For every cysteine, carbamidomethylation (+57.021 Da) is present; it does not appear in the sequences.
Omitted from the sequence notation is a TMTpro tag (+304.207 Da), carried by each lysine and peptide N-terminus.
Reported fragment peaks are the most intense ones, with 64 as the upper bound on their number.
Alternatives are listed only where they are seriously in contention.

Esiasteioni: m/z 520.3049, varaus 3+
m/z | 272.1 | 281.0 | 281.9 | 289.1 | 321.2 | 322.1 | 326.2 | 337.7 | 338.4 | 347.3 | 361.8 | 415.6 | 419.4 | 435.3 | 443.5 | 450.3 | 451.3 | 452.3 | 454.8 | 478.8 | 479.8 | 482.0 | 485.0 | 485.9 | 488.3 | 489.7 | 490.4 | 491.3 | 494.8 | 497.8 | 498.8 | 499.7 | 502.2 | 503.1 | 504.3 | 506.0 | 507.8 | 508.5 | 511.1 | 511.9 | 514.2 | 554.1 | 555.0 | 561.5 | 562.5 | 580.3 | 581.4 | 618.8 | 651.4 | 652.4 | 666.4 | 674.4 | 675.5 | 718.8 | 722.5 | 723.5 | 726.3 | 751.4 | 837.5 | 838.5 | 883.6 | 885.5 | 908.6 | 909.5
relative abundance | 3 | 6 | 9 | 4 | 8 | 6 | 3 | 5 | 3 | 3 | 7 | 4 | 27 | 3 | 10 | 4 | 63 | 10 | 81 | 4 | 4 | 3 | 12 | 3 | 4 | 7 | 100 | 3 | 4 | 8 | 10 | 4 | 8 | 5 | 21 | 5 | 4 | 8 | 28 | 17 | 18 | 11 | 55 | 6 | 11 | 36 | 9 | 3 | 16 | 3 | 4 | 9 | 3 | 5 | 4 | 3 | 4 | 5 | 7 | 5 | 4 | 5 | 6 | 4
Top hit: QQIYAAEK - 99%
Modified residues: only the fixed ones
Monoisotopic mass: 1557.9012 Da
Share of listed intensity explained: 60%
Backbone bonds with an ion: 5 of 7
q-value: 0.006
Protein match: Desmoplakin (DSP, P15924)
Position in protein: 2084-2091
Organism: Homo sapiens
Neutral mass: 1557.893 Da
What each peak is: 361.8 (y4(2+)); 419.4 (b4(2+)); 443.5 (y5(2+)); 451.3 (y1); 452.3 (y1+i); 454.8 (b5(2+)); 490.4 (b6(2+)); 555.0 (b7(2+)); 580.3 (y2); 581.4 (y2+i); 651.4 (y3); 652.4 (y3+i); 674.4 (b3); 675.5 (b3+i); 722.5 (y4); 837.5 (b4); 885.5 (y5); 908.6 (b5); 909.5 (b5+i)

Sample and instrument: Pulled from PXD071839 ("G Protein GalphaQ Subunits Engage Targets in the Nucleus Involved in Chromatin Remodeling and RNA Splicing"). Sample species: Homo sapiens. Conditions of this sample: strain: HEK293A; material: cells; extract: streptavidin pulldown of biotinylated proteins; multiplexed conditions: Galphaq(Q209L)-TurboID, Galphaq(wild type)-TurboID, TurboID-CaaX control. Protein cleavage by trypsin. Spectra from Orbitrap Fusion, fragmentation method CID. Fragment m/z values are accurate only to about 0.5.